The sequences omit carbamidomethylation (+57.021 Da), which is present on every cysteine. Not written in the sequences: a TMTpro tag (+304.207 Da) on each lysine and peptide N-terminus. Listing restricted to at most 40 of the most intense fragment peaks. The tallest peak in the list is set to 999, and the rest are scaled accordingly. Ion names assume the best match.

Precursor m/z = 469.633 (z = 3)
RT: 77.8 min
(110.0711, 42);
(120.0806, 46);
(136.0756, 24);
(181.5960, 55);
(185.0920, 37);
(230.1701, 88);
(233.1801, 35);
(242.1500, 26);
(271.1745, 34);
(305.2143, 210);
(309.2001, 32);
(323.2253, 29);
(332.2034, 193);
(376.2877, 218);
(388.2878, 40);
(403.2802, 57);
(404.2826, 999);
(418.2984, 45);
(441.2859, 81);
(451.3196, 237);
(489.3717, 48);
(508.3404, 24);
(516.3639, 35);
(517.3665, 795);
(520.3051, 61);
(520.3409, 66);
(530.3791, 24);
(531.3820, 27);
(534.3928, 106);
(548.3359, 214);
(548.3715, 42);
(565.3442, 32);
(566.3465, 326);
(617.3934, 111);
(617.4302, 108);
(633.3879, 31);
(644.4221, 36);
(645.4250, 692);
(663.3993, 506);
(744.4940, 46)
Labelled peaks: y1 +K (451.3196) | y2 +D (566.3465) | y3 +P (663.3993) | y3++ (332.2034) | b1 +I (418.2984) | b2 +V (517.3665) | b4 +LN (744.4940) | y2-H2O (548.3359) | a2 (489.3717) | whole tag (305.2143)
Proposed sequence: IVLNPDK (0.70)
Precursor neutral mass: 1405.877 Da

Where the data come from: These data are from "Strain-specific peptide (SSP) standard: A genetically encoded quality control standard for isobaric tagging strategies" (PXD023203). Sample from Mus musculus. Mouse liver proteins digested with trypsin, peptides labelled with TMTpro 16-plex, pooled 1:1 across channels, C18 SPE; Orbitrap Eclipse LC-MS with hrMS2, SPS-MS3 or RTS-MS3 acquisition, with or without FAIMS. Conditions of this sample: material: liver; mixed channels: liver from 8 mouse strains (129S1/SvImJ, A/J, C57BL/6J, CAST/EiJ, NOD/ShiLtJ, NZO/HlLtJ, PWK/PhJ, WSB/EiJ). Protease used: trypsin. Fragment spectra were generated by HCD and measured on Orbitrap Eclipse.